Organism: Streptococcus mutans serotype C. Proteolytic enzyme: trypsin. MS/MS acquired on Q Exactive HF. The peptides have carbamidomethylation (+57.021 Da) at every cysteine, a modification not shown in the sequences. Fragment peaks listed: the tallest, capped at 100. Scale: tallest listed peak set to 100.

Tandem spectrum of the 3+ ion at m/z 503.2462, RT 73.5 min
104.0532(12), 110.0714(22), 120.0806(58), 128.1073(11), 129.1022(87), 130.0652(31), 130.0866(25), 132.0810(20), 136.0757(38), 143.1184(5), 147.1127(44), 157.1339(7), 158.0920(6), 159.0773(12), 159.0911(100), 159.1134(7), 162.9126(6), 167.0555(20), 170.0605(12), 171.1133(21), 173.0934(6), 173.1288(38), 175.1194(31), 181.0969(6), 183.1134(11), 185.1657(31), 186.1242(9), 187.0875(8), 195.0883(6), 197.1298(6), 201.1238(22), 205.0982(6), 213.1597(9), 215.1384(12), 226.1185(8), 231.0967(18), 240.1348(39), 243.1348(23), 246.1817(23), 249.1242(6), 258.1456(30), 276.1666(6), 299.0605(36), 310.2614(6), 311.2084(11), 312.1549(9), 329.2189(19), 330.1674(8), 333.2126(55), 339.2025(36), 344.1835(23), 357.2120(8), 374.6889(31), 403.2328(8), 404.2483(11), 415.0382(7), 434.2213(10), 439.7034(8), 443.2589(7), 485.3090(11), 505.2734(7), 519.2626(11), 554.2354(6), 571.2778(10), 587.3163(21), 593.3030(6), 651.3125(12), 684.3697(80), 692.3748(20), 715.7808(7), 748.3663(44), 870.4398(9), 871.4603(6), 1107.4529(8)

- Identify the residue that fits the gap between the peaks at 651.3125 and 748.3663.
  The residue mass of proline (P) is 97.0528, which matches the gap of 97.0538.

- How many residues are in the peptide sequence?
  12 residues.

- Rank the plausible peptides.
  VTELMWPM(ox)TVER 99%

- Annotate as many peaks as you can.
  104.05 M immonium | 158.09 y1-17 | 159.09 W immonium | 173.13 a2 | 175.12 y1 | 183.11 b2-18 | 201.12 b2 | 312.15 b3-18 | 330.17 b3 | 344.18 TEL internal | 374.69 y6(2+) | 403.23 y3 | 443.26 b4 | 587.32 y5-64 | 651.31 y5 | 684.37 y6-64 | 748.37 y6

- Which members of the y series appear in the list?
  y1, y3, y5 and y6.

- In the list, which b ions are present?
  b2, b3 and b4.

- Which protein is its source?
  Phenylalanine--tRNA ligase beta subunit (pheT, A0AAX1K3I1), residues 536 to 547.